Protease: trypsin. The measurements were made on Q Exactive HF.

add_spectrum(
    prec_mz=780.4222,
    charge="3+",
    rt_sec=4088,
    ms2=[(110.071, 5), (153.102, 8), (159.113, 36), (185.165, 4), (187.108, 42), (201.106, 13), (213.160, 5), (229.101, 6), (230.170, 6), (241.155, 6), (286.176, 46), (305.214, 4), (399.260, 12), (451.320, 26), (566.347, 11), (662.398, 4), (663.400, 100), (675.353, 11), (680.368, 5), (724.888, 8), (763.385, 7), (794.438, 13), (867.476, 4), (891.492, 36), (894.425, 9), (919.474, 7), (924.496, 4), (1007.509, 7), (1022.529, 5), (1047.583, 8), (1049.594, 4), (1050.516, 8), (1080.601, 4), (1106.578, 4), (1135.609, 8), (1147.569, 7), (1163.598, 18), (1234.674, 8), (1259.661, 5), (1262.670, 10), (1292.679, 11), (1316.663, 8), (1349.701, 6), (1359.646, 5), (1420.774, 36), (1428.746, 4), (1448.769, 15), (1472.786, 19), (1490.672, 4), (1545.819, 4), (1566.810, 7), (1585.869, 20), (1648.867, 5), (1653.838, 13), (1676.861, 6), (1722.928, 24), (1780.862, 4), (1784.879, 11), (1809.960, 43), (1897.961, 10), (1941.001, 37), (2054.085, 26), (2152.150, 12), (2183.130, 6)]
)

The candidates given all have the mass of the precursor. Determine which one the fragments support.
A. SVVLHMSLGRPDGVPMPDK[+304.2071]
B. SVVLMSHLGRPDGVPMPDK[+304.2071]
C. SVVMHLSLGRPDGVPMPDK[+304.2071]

SVVLMSHLGRPDGVPMPDK[+304.2071], labeled B.

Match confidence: 99%
Fragment ions: 110.07 [imm H] | 159.11 [a2] | 185.17 [internal VL-CO] | 187.11 [b2] | 201.11 [internal PM-CO] | 213.16 [internal VL] | 229.10 [internal PM] | 286.18 [b3] | 305.21 [intact tag] | 399.26 [b4] | 451.32 [y1] | 566.35 [y2] | 663.40 [y3] | 675.35 [b13^2] | 724.89 [b14^2] | 794.44 [y4] | 867.48 [b8] | 891.49 [y5] | 924.50 [b9] | 1047.58 [y7] | 1080.60 [b10] | 1259.66 [y9] | 1292.68 [b12] | 1349.70 [b13] | 1420.77 [a14] | 1448.77 [b14] | 1472.79 [y11] | 1545.82 [b15] | 1585.87 [y12] | 1648.87 [a16] | 1676.86 [b16] | 1722.93 [y13] | 1809.96 [y14] | 1941.00 [y15] | 2054.09 [y16]